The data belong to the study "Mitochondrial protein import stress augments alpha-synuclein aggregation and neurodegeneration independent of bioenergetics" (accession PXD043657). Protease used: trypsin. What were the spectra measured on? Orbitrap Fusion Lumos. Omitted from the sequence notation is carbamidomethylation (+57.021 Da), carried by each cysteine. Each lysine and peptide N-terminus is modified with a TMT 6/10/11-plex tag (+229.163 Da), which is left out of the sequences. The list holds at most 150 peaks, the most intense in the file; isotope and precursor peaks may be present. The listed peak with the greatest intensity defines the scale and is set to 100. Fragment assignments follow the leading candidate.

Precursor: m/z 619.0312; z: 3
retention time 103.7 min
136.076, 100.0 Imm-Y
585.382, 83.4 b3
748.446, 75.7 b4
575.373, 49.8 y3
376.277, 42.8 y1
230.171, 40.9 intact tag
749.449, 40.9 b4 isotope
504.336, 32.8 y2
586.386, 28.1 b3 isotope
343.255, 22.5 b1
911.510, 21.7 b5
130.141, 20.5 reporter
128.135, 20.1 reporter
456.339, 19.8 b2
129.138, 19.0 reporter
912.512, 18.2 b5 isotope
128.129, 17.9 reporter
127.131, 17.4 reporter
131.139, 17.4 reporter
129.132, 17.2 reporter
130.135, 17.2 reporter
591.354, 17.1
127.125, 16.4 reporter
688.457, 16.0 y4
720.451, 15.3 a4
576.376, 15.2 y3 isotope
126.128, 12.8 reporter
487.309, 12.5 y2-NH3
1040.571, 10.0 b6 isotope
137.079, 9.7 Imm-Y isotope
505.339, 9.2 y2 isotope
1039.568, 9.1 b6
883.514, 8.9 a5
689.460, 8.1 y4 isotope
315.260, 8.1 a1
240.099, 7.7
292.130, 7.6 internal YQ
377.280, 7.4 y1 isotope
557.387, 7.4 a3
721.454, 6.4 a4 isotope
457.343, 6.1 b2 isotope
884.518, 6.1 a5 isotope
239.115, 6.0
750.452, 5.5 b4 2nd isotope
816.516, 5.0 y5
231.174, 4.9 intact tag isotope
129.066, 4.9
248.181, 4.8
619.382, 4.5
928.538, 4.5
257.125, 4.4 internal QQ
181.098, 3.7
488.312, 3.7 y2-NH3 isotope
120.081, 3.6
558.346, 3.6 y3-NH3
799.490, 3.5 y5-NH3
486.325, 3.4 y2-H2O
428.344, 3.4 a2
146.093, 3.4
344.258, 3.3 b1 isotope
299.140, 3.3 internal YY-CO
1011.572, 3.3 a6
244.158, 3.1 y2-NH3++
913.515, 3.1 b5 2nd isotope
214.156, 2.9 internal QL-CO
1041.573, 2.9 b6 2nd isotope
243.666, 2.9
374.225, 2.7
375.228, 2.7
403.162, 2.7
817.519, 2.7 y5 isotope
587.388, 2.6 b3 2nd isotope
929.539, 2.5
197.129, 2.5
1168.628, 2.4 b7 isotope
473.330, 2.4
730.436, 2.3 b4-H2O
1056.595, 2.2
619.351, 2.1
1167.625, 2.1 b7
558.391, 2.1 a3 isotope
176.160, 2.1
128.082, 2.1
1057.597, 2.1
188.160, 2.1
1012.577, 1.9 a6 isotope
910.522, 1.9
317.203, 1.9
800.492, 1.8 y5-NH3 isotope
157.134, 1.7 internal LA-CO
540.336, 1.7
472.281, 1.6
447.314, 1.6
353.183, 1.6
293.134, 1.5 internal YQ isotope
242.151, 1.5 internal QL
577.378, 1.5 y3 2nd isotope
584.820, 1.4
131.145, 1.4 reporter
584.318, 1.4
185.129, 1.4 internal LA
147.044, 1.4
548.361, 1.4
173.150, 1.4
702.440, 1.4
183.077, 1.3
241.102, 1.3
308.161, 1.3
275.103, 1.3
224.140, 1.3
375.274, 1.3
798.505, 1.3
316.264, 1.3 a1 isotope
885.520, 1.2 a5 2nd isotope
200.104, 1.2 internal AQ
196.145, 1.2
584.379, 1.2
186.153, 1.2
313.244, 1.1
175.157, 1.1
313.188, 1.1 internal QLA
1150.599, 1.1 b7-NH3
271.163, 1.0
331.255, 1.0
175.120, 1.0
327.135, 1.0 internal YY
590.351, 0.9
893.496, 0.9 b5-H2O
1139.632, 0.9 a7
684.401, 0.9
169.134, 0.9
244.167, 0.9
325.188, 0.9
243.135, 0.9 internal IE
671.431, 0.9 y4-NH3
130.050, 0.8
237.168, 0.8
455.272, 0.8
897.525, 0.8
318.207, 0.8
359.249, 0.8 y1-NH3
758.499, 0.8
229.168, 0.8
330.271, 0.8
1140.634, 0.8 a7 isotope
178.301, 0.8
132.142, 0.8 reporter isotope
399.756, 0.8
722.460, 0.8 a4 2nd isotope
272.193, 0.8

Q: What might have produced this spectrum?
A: {"LIEYYQQLAQK": "99%"}